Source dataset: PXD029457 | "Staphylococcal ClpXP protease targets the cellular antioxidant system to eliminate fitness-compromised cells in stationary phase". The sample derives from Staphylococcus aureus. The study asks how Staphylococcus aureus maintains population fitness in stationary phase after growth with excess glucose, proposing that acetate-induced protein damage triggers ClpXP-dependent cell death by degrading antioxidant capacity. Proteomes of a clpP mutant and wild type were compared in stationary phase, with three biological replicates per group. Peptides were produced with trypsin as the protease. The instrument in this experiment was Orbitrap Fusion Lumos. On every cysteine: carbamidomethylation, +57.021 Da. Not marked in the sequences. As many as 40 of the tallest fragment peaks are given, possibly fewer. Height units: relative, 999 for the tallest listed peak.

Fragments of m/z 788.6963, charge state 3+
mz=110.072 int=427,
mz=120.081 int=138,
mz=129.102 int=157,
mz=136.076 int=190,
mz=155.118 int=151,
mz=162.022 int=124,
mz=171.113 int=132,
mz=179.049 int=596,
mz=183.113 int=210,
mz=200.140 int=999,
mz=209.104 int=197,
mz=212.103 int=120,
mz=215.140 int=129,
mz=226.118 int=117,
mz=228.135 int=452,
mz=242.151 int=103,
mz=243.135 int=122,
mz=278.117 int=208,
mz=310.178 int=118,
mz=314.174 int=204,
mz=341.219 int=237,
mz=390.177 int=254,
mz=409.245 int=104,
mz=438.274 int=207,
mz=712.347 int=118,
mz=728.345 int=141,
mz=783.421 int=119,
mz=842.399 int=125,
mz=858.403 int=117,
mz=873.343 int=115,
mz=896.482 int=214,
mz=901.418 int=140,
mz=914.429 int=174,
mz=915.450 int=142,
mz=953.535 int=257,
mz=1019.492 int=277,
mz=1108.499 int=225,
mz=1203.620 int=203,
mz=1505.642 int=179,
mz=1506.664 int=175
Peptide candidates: {"NLLEALNDQMNHEYFAAHAY": "more likely than not"}
Assigned peaks:
mz=110.072 int=427 (immonium H),
mz=120.081 int=138 (immonium F),
mz=129.102 int=157 (n/a),
mz=136.076 int=190 (immonium Y),
mz=155.118 int=151 (n/a),
mz=162.022 int=124 (n/a),
mz=171.113 int=132 (n/a),
mz=179.049 int=596 (n/a),
mz=183.113 int=210 (n/a),
mz=200.140 int=999 (a(2)),
mz=209.104 int=197 (n/a),
mz=212.103 int=120 (n/a),
mz=215.140 int=129 (n/a),
mz=226.118 int=117 (n/a),
mz=228.135 int=452 (b(2)),
mz=242.151 int=103 (n/a),
mz=243.135 int=122 (n/a),
mz=278.117 int=208 (n/a),
mz=310.178 int=118 (n/a),
mz=314.174 int=204 (int LEA),
mz=341.219 int=237 (b(3)),
mz=390.177 int=254 (y(3)),
mz=409.245 int=104 (n/a),
mz=438.274 int=207 (n/a),
mz=712.347 int=118 (n/a),
mz=728.345 int=141 (n/a),
mz=783.421 int=119 (n/a),
mz=842.399 int=125 (y(7)),
mz=858.403 int=117 (n/a),
mz=873.343 int=115 (n/a),
mz=896.482 int=214 (n/a),
mz=901.418 int=140 (n/a),
mz=914.429 int=174 (n/a),
mz=915.450 int=142 (n/a),
mz=953.535 int=257 (n/a),
mz=1019.492 int=277 (n/a),
mz=1108.499 int=225 (y(9)),
mz=1203.620 int=203 (n/a),
mz=1505.642 int=179 (n/a),
mz=1506.664 int=175 (n/a)